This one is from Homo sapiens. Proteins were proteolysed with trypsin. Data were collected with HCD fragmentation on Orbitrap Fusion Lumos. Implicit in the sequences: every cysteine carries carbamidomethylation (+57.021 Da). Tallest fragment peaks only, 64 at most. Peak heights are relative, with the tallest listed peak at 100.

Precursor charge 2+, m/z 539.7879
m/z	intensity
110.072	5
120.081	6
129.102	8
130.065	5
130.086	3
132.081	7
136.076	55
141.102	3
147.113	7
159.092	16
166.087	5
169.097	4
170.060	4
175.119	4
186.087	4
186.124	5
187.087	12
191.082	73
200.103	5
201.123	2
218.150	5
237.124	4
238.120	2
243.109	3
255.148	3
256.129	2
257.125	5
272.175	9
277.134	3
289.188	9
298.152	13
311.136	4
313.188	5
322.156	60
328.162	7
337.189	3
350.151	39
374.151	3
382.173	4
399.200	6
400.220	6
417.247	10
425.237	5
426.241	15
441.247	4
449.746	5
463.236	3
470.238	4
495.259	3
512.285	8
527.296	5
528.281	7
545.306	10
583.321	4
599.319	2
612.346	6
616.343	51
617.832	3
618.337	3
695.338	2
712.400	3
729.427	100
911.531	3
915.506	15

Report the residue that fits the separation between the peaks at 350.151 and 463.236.
Difference 113.085, in line with leucine or isoleucine (L/I) (residue mass 113.084).

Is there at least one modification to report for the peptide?
None to report.

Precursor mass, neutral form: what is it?
Computed: 1077.561 Da. Method: (m/z − 1.00728) × 2.

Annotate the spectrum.
147.113 -> y1; 218.150 -> y2; 289.188 -> y3; 417.247 -> y4; 545.306 -> y5; 616.343 -> y6; 729.427 -> y7; 915.506 -> y8; 350.151 -> b2; 463.236 -> b3; 129.102 -> y1-H2O; 130.086 -> y1-NH3; 201.123 -> y2-NH3; 400.220 -> y4-NH3; 528.281 -> y5-NH3; 599.319 -> y6-NH3; 712.400 -> y7-NH3; 449.746 -> y8-NH3^2; 322.156 -> a2; 200.103 -> int(AQ); 257.125 -> int(QQ); 313.188 -> int(LAQ); 328.162 -> int(AQQ); 399.200 -> int(AQQA); 441.247 -> int(LAQQ); 136.076 -> Imm-Y; 159.092 -> Imm-W

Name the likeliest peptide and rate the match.
YWLAQQAAK (confidence 0.99)